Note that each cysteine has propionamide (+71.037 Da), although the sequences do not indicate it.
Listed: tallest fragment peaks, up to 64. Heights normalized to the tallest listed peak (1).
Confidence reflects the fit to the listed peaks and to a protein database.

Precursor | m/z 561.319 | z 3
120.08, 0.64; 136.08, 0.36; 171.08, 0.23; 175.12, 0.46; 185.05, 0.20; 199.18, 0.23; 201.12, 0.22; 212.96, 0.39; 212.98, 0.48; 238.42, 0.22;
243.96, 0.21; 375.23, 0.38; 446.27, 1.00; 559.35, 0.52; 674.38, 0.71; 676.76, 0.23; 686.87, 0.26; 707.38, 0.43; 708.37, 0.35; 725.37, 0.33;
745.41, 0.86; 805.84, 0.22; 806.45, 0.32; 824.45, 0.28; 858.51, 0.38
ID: PLVEQGTVLADIALSR (prob. 99%)
PTMs: none | Share of listed intensity explained: 66% | Backbone bonds with an ion: 9 of 15 | Protein's organism: Bos taurus | Measured neutral mass: 1680.935 Da | Order taken from the database: P1-V3, E4-T7, L14-S15
Ion assignments:
y1: 175.12
y3: 375.23
y4: 446.27
y5: 559.35
y6: 674.38
y7: 745.41
y8: 858.51
y13^2+: 686.87
b7: 725.37
b8: 824.45
b7-18: 707.38
b7-17: 708.37
b8-18: 806.45
int(TV): 201.12

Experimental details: The sample was obtained from Bos taurus. Sample details: strain: German Holstein; material: kidney cortex and medulla; medium: total mixed ration, 15% crude protein. Protease for the digest: trypsin. Mass spectrometer: Q Exactive HF.